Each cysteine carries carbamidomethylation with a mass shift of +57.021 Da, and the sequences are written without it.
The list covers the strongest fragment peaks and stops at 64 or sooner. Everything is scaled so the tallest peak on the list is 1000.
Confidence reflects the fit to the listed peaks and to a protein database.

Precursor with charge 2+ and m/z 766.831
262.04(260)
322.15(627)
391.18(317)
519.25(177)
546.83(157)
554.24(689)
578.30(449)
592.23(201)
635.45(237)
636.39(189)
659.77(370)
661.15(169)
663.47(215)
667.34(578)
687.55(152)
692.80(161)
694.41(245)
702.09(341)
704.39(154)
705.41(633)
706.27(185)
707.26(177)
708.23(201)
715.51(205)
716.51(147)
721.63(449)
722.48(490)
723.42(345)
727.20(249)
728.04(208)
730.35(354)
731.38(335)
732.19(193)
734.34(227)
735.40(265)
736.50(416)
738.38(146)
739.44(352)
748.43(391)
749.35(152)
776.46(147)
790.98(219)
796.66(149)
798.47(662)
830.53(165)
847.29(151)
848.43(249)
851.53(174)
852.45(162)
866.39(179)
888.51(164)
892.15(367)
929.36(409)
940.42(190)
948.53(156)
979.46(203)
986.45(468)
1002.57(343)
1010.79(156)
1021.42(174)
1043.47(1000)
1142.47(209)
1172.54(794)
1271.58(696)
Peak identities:
391.18,y3
554.24,y4
667.34,y5
798.47,y6
929.36,y7
986.45,y8
1043.47,y9
1172.54,y10
1271.58,y11
262.04,b2
735.40,b7
866.39,b8
979.46,b9
1142.47,b10
519.25,a5
Peptide: TCVEGGMMLYSER
How sure: firm, 99%
PTMs: only the fixed ones; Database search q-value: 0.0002; Residues the ladder does not order: T1-C2, S11-R13

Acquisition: Sample species: Saccharomyces cerevisiae. The sample: material: cells; treatment: DSSO crosslinking 2.5 mM; extract: GFP-Trap pull-down. Digested with trypsin. Instrument and fragmentation method: LTQ Orbitrap Velos, CID. Expect fragment mass errors of up to 0.5 m/z.